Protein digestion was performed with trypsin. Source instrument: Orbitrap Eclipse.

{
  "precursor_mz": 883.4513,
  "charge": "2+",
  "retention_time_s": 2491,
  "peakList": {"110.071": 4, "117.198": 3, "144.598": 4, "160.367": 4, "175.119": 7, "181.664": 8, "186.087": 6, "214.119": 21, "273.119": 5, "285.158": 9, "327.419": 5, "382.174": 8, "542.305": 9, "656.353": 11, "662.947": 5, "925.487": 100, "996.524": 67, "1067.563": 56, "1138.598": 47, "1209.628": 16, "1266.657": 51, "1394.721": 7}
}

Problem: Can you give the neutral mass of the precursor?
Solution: 1764.888 Da, calculated as (m/z − 1.00728) × 2.

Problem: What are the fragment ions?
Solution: y1 +R at 175.119, y6 at 542.305, y7 +N at 656.353, y10 +PTA at 925.487, y11 +A at 996.524, y12 +A at 1067.563, y13 +A at 1138.598, y14 +A at 1209.628, y15 +G at 1266.657, y16 +Q at 1394.721, b2 +VN at 214.119, b3 +A at 285.158, NA internal at 186.087, NAS internal at 273.119

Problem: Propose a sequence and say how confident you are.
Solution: VNASQGAAAAPTANGPGGVR, 99%

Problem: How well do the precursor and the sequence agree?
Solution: Error +0.8 ppm vs. calculated m/z 883.4506.